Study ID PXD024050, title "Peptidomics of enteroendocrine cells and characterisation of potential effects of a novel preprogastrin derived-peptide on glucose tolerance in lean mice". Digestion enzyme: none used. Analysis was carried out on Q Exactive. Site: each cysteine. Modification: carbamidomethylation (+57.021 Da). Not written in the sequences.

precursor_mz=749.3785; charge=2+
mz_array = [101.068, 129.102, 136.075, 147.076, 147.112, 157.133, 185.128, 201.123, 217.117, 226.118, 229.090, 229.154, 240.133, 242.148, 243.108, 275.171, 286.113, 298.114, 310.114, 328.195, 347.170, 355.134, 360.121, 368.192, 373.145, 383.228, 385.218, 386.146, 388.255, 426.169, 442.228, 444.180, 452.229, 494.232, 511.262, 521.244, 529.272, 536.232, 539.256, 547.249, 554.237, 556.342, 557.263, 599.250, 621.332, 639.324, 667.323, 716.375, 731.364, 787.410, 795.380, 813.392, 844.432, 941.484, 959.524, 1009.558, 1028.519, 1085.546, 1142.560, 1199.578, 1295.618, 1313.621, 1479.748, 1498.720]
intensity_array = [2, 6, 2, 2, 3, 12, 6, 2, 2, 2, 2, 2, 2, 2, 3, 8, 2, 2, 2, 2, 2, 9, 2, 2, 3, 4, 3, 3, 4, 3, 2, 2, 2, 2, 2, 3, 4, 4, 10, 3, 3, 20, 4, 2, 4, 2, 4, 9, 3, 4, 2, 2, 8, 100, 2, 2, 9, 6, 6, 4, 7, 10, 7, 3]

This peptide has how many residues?
Residue count: 18.

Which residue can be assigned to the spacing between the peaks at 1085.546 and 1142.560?
The match is glycine (G): gap 57.014, residue mass 57.021.

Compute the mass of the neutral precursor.
1496.742 Da, found by subtracting 1.00728 from the m/z and multiplying the difference by 2.

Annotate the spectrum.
{"129.102": "y1-H2O", "147.112": "y1", "157.133": "a2", "185.128": "b2", "201.123": "y2-NH3", "226.118": "internal PGA", "229.090": "internal GGGG", "242.148": "b3", "275.171": "y3", "386.146": "internal PGAC", "388.255": "y4", "529.272": "a8", "539.256": "b8-H2O", "554.237": "internal PGACPA", "556.342": "y6", "557.263": "b8", "716.375": "y7", "787.410": "y8", "844.432": "y9", "941.484": "y10", "1028.519": "y11", "1085.546": "y12", "1142.560": "y13", "1199.578": "y14", "1295.618": "y16-H2O", "1313.621": "y16"}

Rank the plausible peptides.
ALGGGGGSPGACPALGAK
Est. probability: 99%
Other candidates: none in contention

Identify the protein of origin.
Reticulon-3 (Rtn3, Q9ES97), residues 24 to 41.

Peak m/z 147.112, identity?
Peak at m/z 147.112, assigned y1: the last residue (K), charge 1+.

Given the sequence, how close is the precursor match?
The error is +1.3 ppm, given a calculated m/z of 749.3776.

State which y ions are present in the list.
y1, y3, y4, y6, y7, y8, y9, y10, y11, y12, y13, y14 and y16.